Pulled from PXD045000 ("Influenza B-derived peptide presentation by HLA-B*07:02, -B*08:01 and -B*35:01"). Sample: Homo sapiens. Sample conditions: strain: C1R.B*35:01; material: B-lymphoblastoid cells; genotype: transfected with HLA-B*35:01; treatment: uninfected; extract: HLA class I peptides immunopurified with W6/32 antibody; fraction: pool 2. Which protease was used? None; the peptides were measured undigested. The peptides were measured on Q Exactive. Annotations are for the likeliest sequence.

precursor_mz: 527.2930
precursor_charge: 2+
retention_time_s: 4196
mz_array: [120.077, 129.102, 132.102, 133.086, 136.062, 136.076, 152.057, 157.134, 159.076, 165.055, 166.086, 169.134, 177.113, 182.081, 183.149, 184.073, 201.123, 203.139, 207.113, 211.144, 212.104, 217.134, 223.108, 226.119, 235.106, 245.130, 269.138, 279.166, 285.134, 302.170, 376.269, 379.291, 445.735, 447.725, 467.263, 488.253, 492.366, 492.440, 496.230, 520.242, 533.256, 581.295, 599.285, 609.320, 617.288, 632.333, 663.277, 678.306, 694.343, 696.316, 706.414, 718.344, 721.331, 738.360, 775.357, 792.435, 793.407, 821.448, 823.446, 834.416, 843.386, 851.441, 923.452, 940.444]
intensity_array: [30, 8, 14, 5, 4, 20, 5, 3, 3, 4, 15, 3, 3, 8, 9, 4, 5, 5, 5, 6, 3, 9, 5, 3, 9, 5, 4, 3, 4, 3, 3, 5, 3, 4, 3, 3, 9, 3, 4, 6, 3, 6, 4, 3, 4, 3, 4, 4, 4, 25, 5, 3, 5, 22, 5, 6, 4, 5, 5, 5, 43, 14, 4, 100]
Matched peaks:
- y1, 132.10
- y2, 203.14
- b2, 212.10
- b4, 496.23
- b5, 609.32
- b6, 738.36
- b7, 851.44
- b6-NH3, 721.33
- b7-NH3, 834.42
- a7, 823.45
ID: NPFHLELAL (0.90)
Modified residues: none
Elemental formula: C50H76N12O13
Explained intensity: 15%
Protein: Nuclear pore complex protein Nup205 (NUP205, Q92621)
Position in protein: 453-461
Protein's organism: Homo sapiens
Measured neutral mass: 1052.571 Da